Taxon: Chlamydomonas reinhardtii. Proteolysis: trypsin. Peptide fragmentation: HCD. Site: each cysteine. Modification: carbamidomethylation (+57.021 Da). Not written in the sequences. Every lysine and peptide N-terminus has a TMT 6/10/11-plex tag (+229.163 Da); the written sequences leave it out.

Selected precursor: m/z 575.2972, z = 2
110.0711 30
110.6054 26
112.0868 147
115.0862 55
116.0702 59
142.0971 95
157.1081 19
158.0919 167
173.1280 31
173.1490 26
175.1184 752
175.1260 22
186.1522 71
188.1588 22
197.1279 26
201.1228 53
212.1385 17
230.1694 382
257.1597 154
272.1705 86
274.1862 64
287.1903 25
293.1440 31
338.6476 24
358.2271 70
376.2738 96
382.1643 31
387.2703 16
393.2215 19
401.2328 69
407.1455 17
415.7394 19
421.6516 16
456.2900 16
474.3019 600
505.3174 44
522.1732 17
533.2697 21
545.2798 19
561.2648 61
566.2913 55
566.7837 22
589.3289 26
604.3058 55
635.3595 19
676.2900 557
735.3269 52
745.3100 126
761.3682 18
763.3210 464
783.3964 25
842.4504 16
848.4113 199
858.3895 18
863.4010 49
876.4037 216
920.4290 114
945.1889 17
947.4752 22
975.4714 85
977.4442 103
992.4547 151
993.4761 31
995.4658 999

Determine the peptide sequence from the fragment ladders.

The precursor sits at m/z 575.2972 with charge 2+, so the neutral mass is 1148.580 Da.

y series, read from the C-terminus, starting from water plus a proton (19.018):
y1 175.1184: +156.1006 = R
y2 274.1862: +99.0678 = V
y3 387.2703: +113.0841 = L/I
y4 474.3019: +87.0316 = S
y5 589.3289: +115.0270 = D
y7 863.4010: +274.0721 = possibly C(+57.02) + N (order not shown)
The whole peptide (MH+) lies 286.19 above the last y ion, matching G with the terminal +229.16

b-ion ladder, read starting at the N-terminus, from a single proton (1.007):
b1 287.1903: +286.1830 = G with the terminal +229.16
b2 401.2328: +114.0425 = N
b3 561.2648: +160.0320 = C(+57.02)
b4 676.2900: +115.0252 = D
b5 763.3210: +87.0310 = S
b6 876.4037: +113.0827 = L/I
b7 975.4714: +99.0677 = V
MH+ less water exceeds the last b ion by 156.11, corresponding to R

The matching peptide is GNCDSIVR; 1148.581 Da is its calculated mass. The masses do not tell L from I, so that choice is not read from the ladders.

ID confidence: near certain
Assigned peaks: y1 (175.1184) | y4 (474.3019) | b4 (676.2900) | b5 (763.3210) | intact tag (230.1694) | b6 (876.4037) | a6 (848.4113) | y1-NH3 (158.0919) | y2-NH3 (257.1597) | imm R-NH3 (112.0868) | b5-H2O (745.3100) | b7 (975.4714) | b2 (401.2328) | y2 (274.1862) | b3 (561.2648) | precursor-H2O^2 (566.2913) | int(SI) (201.1228) | a5 (735.3269) | y7 (863.4010) | int(SI-CO) (173.1280) | y5 (589.3289) | b1 (287.1903) | precursor-NH3^2 (566.7837) | a7 (947.4752) | a3 (533.2697) | y1-H2O (157.1081) | b6-H2O (858.3895) | y4-H2O (456.2900) | y3 (387.2703)